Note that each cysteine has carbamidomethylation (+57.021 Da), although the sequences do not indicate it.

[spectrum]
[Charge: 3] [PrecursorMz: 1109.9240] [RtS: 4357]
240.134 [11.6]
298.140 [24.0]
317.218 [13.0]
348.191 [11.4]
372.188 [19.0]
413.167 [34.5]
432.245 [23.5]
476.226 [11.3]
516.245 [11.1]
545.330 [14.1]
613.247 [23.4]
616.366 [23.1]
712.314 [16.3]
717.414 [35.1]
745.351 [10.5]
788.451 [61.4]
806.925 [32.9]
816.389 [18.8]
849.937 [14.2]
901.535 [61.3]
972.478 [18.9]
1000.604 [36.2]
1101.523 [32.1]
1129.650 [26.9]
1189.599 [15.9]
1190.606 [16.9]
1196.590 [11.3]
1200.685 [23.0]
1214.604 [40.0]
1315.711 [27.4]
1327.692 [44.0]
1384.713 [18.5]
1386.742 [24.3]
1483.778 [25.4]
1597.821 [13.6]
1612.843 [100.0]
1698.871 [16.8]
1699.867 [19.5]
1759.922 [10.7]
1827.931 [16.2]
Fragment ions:
  317.218 y3
  432.245 y4
  545.330 y5
  616.366 y6
  717.414 y7
  788.451 y8
  901.535 y9
  1000.604 y10
  1129.650 y11
  1200.685 y12
  1315.711 y13
  1386.742 y14
  1612.843 y16
  806.925 y16^2+
  1827.931 y18
  240.134 b2-NH3
  516.245 b4-NH3
  745.351 b6-NH3
  816.389 b7-NH3
  972.478 b9-NH3
  1101.523 b10-NH3
  1214.604 b11-NH3
  1327.692 b12-NH3
  1384.713 b13-NH3
  1483.778 b14-NH3
  1597.821 b15-NH3
  1698.871 b16-NH3
  849.937 b16-NH3^2+
  298.140 int(PEA)
  372.188 int(GVNT)
  413.167 int(PEAD)
  613.247 int(PEADAE)
  1699.867 b16-NH3 isotope
Match: QKEFTQAGVEIIGVNTPEADAEVIATAIDAVK
Conf.: probable
Alternative assignments: -
Elemental formula: C146H239N37O51
Calculated mass: 3326.7246 Da
Error: +7.7 ppm
Matched intensity: 91%
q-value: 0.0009
Protein's organism: Acetivibrio thermocellus
Measured neutral mass: 3326.750 Da

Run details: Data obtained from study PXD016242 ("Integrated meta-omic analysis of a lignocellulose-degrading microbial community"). Sample conditions: organism: SEM1b microbial consortium (Ruminiclostridium thermocellum, Coprothermobacter proteolyticus, Methanothermobacter thermautotrophicus and others); material: cells from culture; medium: spruce cellulose medium; time: 23 h. Digestion: trypsin. Instrument: Q Exactive, HCD.